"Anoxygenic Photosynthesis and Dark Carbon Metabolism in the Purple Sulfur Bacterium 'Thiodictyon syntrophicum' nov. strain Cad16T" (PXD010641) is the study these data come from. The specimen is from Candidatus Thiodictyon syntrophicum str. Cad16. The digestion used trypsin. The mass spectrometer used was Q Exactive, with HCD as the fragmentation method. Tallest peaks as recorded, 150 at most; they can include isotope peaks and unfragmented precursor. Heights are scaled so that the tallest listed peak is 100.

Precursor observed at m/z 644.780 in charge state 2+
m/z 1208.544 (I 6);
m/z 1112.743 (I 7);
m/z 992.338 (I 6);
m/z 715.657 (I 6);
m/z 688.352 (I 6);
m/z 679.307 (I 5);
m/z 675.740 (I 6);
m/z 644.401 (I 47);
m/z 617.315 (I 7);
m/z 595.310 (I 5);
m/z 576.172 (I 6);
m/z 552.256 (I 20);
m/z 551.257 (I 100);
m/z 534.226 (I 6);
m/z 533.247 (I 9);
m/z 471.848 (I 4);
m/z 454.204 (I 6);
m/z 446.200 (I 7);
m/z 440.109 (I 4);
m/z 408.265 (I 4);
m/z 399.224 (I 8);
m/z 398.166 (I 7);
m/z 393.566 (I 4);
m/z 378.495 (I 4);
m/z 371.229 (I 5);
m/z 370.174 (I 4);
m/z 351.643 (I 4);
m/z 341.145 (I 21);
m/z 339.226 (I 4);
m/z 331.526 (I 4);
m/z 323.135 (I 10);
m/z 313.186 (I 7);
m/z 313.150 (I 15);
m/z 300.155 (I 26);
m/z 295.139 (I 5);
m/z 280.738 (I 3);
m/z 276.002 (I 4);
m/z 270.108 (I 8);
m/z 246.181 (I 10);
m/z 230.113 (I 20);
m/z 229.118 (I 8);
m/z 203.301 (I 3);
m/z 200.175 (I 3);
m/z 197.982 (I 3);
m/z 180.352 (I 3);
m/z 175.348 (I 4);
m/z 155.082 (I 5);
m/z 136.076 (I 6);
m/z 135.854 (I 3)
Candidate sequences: {"(pyro)-QASAGPDGAPPSGHG": 0.90}
PTMs: cyclisation to pyroglutamate on the N-terminus
Elemental formula: C53H77N17O21
Calculated mass: 1287.5480 Da
Intensity explained: 49%
Backbone bonds with an ion: 5 of 14
From protein: Thioredoxin (THSYN_06650, A0A2K8U5I8)
Position in protein: 119-133
Species: Candidatus Thiodictyon
Assigned peaks:
y6 551.257
b4 341.145
internal-ASA 230.113
y6 13C 552.256
a4 313.150
b4-H2O 323.135
y6-H2O 533.247
b3 270.108
y10²⁺ 446.200
b5 398.166
y5 454.204
a2 155.082
a5 370.174